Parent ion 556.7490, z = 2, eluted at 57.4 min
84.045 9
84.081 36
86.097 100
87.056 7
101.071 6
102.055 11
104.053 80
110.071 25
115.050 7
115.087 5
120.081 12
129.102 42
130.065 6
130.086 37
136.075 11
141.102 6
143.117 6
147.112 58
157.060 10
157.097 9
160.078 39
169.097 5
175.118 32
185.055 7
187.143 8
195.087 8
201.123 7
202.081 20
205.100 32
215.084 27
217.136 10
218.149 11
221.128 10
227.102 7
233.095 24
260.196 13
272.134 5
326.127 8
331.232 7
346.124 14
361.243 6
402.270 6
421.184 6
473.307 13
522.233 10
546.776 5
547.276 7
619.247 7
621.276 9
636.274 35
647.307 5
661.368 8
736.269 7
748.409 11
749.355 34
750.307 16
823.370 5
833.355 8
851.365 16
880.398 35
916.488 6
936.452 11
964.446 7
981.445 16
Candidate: MTMLNTMDR
Posterior probability: 0.99
Modified residues: none | Molecular formula: C43H77N13O15S3 | Calculated mass: 1111.4824 Da | Precursor mass error: +0.9 ppm | Protein: 2-oxoisovalerate dehydrogenase subunit alpha (BCKDHA, A0A671XLX9) | Position in protein: 110-118 | Measured neutral mass: 1111.483 Da
Peak assignments: 86.10 L/I immonium, 87.06 N immonium, 104.05 M immonium, 175.12 y1, 205.10 a2, 215.08 b2-H2O, 233.10 b2, 272.13 y2-H2O, 346.12 b3-H2O, 421.18 y3, 522.23 y4, 619.25 y5-NH3, 636.27 y5, 749.36 y6, 880.40 y7, 981.45 y8

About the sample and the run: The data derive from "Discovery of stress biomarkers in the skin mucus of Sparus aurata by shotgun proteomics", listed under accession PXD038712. organism=Sparus aurata. The proteins were cleaved with trypsin. Instrument = Q Exactive.